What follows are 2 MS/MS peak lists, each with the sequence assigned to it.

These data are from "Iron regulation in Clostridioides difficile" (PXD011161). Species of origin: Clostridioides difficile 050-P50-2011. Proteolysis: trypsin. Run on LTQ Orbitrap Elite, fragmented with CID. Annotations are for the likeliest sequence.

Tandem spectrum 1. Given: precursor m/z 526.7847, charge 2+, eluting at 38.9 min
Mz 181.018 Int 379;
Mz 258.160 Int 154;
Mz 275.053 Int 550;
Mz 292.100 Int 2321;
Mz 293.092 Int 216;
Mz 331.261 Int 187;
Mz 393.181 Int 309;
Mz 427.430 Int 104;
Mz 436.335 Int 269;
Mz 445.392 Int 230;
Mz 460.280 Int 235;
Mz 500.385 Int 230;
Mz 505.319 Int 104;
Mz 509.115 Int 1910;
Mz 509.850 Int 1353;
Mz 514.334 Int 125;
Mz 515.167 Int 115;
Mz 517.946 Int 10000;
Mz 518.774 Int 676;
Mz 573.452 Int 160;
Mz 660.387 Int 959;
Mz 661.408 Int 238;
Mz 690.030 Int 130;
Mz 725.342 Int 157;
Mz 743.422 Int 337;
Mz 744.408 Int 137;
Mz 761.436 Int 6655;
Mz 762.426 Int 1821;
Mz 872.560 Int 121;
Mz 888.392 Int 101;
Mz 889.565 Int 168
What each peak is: 460.280 = y4; 660.387 = y6; 761.436 = y7; 393.181 = b3; 743.422 = y7-H2O; 744.408 = y7-NH3
Sequence: YQTSLELAK
Chance of being right: 90%

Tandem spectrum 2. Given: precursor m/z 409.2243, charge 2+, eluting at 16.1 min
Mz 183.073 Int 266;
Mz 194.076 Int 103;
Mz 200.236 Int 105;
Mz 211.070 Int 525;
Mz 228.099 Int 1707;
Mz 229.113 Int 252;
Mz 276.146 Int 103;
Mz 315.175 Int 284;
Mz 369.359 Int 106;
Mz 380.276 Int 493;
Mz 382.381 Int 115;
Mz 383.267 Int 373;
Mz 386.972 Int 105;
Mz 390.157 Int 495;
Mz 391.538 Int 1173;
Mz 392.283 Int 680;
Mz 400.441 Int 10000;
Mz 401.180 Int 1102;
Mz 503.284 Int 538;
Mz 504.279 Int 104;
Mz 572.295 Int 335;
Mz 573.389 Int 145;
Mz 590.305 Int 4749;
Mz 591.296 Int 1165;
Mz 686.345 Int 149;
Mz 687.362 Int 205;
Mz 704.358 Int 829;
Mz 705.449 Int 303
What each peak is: 276.146 = y2; 503.284 = y4; 590.305 = y5; 704.358 = y6; 315.175 = b3; 572.295 = y5-H2O; 686.345 = y6-H2O; 504.279 = y4 13C
Sequence: LNSLNEK
Chance of being right: 95%